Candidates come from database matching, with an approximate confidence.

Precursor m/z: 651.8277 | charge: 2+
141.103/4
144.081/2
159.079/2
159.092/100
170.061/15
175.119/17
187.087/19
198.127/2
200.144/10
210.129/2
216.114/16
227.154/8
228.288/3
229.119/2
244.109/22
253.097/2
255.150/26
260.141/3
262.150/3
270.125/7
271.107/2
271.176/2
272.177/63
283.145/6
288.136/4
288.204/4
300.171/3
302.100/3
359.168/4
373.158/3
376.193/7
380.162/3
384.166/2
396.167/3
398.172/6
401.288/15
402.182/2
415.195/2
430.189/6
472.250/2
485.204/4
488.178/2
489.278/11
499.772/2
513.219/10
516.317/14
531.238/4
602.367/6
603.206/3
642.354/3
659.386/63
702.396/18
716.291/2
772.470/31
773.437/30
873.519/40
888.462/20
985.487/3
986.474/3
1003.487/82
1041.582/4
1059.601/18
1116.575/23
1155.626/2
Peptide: WIDDAWDIIR
Match confidence: 0.99
Chemical formula: C61H87N15O17; Theoretical neutral mass: 1301.6404 Da; Precursor mass error: +0.3 ppm; Explained intensity: 50%; Backbone bonds with an ion: 9 of 9; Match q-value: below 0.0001; Neutral mass: 1301.641 Da
Assigned peaks:
141.103/4 [n/a]
144.081/2 [n/a]
159.079/2 [n/a]
159.092/100 [imm. W]
170.061/15 [n/a]
175.119/17 [y1]
187.087/19 [n/a]
198.127/2 [n/a]
200.144/10 [n/a]
210.129/2 [n/a]
216.114/16 [n/a]
227.154/8 [n/a]
228.288/3 [n/a]
229.119/2 [int. ID]
244.109/22 [n/a]
253.097/2 [n/a]
255.150/26 [n/a]
260.141/3 [n/a]
262.150/3 [n/a]
270.125/7 [n/a]
271.107/2 [n/a]
271.176/2 [y2-NH3]
272.177/63 [a2]
283.145/6 [n/a]
288.136/4 [n/a]
288.204/4 [y2]
300.171/3 [b2]
302.100/3 [int. DDA]
359.168/4 [n/a]
373.158/3 [n/a]
376.193/7 [n/a]
380.162/3 [n/a]
384.166/2 [n/a]
396.167/3 [n/a]
398.172/6 [n/a]
401.288/15 [y3]
402.182/2 [n/a]
415.195/2 [b3]
430.189/6 [n/a]
472.250/2 [n/a]
485.204/4 [n/a]
488.178/2 [int. DDAW]
489.278/11 [n/a]
499.772/2 [n/a]
513.219/10 [n/a]
516.317/14 [y4]
531.238/4 [n/a]
602.367/6 [n/a]
603.206/3 [n/a]
642.354/3 [n/a]
659.386/63 [n/a]
702.396/18 [y5]
716.291/2 [n/a]
772.470/31 [n/a]
773.437/30 [y6]
873.519/40 [n/a]
888.462/20 [y7]
985.487/3 [y8-H2O]
986.474/3 [y8-NH3]
1003.487/82 [y8]
1041.582/4 [n/a]
1059.601/18 [n/a]
1116.575/23 [y9]
1155.626/2 [n/a]
Likely also present: GWWTIGLINSR, 2+, precursor 651.85. Ions: b2 244.109, y2 262.150, y3 376.193, b3 430.189, y4 489.278, b4 531.238, y5 602.367, y6 659.386, y7 772.470, y8 873.519, y9 1059.601

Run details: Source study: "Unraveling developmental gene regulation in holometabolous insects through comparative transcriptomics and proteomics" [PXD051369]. Taxonomy: Bombyx mori. Experimental condition: material: whole animal; time: pupa, day 3 post-pupation; stage: pupa. Protease used: trypsin. How were the spectra acquired? On Orbitrap Exploris 480, using HCD.